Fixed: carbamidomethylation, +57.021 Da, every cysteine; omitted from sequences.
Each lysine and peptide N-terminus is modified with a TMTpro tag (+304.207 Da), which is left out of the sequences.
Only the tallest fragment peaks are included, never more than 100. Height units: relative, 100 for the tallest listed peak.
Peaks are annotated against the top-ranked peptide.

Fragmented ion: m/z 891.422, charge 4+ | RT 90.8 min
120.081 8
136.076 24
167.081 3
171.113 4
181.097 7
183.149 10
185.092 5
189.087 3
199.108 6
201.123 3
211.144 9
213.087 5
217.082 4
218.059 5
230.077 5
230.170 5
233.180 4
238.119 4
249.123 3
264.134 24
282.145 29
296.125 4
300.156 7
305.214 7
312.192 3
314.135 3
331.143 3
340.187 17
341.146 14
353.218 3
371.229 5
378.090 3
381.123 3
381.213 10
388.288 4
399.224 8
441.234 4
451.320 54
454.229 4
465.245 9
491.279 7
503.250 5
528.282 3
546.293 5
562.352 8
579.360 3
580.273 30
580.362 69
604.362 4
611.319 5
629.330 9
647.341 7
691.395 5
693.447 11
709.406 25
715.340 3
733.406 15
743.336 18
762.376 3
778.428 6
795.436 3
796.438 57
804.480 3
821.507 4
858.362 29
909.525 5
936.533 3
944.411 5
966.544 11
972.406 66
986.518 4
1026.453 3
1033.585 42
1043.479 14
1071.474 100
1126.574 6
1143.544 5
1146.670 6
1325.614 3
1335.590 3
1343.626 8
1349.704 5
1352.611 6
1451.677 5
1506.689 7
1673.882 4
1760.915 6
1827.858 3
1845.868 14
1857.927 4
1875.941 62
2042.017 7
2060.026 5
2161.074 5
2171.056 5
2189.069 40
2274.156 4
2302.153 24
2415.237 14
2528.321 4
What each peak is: 1071.474 [b6], 580.362 [y2], 972.406 [b5], 796.438 [y4], 451.320 [y1], 580.273 [b2], 282.145 [PTT-H2O internal], 858.362 [b4], 709.406 [y3], 136.076 [Imm-Y], 743.336 [b3], 340.187 [PLE internal], 1043.479 [a6], 1845.868 [y13], 966.544 [y6], 183.149 [PL-CO internal], 211.144 [PL internal], 465.245 [b1], 120.081 [Imm-F], 562.352 [y2-H2O], 399.224 [VPTT internal], 1343.626 [y9], 300.156 [PTT internal], 647.341 [PTTVFT internal], 1506.689 [y10], 181.097 [PT-H2O internal], 305.214 [whole tag], 199.108 [PT internal], 778.428 [y4-H2O], 1126.574 [y7], 1352.611 [b9-H2O], 230.077 [DN internal], 503.250 [PLEY internal], 691.395 [y3-H2O], 1451.677 [b10-H2O], 909.525 [y5], 944.411 [a5], 218.059 [GC internal], 546.293 [PTTVF internal], 171.113 [GL internal], 217.082 [SE internal], 441.234 [TPLE internal], 715.340 [a3], 1827.858 [y13-H2O], 378.090 [GCC internal], 189.087 [SE-CO internal], 331.143 [CGL internal], 249.123 [FT internal], 312.192 [TPL internal], 1325.614 [y9-H2O], 381.123 [YGC internal], 201.123 [TV internal]
Proposed peptides: {"CDYDNVPTTVFTPLEYGCCGLSEEK": 0.99}
PTMs: only the fixed ones; Elemental formula: C142[13C]14H238N32[15N]4O52S3; Share of listed intensity explained: 64%; Cleavages seen: 16 of 24; Source protein: Thioredoxin reductase 1, cytoplasmic (Txnrd1, O89049); Location: 365-389; Protein's organism: Rattus norvegicus; Measured neutral mass: 3561.659 Da

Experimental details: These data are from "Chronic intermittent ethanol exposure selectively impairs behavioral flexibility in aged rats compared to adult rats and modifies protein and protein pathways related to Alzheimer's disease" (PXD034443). The material is from Rattus norvegicus. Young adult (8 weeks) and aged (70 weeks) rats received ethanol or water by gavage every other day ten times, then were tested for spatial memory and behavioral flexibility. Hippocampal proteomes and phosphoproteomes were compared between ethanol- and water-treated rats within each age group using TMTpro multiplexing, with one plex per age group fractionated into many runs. Conditions of this sample: material: hippocampus; time: aged (70 weeks old at start); tmt mix: ethanol gavage and water gavage rats; fraction: 19. The digestion used trypsin. Mass spectrometer: Q Exactive HF.